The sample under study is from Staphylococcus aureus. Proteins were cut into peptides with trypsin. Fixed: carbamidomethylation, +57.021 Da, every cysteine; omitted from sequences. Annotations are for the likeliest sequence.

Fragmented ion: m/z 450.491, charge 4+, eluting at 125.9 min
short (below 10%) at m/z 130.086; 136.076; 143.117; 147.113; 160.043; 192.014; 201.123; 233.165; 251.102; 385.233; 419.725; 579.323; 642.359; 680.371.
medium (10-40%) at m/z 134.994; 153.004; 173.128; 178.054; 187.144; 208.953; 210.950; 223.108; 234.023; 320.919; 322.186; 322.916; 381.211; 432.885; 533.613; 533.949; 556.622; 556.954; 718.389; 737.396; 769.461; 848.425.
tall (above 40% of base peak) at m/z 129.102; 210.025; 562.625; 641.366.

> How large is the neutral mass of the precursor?
It is 1797.935 Da, since (m/z − 1.00728) × 4 gives that value.

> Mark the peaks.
[(322.186, "y2"), (579.323, "y4"), (680.371, "y5"), (737.396, "y6"), (419.725, "y7^2"), (718.389, "y12^2"), (533.613, "y13^3"), (562.625, "y14^3"), (201.123, "b2"), (173.128, "a2"), (136.076, "imm. Y"), (533.949, "y13^3 isotope")]

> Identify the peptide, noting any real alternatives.
  LSYIRDVNTGTKEFR (99%)

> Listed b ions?
b2.

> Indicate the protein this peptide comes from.
Uracil phosphoribosyltransferase (upp, P67395), residues 16 to 30.

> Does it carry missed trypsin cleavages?
Total missed: 2 (after R5 and K12).

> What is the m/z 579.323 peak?
m/z 579.323 corresponds to y4, i.e. the last 4 residues (KEFR), charge 1+.